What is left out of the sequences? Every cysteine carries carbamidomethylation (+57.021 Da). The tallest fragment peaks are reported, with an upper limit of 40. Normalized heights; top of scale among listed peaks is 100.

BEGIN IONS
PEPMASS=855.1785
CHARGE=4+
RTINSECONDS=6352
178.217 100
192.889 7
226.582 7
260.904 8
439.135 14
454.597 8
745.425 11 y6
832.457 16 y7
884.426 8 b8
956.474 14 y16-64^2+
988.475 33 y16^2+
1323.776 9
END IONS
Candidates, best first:
* DDIQALDIFLANLPEAK[GG]CSEEVSPM[Oxidation]QLIK [low]
Neutral mass: 3416.685 Da

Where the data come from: The origin of the sample is Homo sapiens. Conditions of this sample: strain: HEK293T; material: cells; genotype: mysterin wild type overexpression; extract: K-ε-GG ubiquitin remnant peptide enrichment. Enzymatic digestion was performed using trypsin. Spectra from Orbitrap Fusion Lumos, fragmentation method HCD.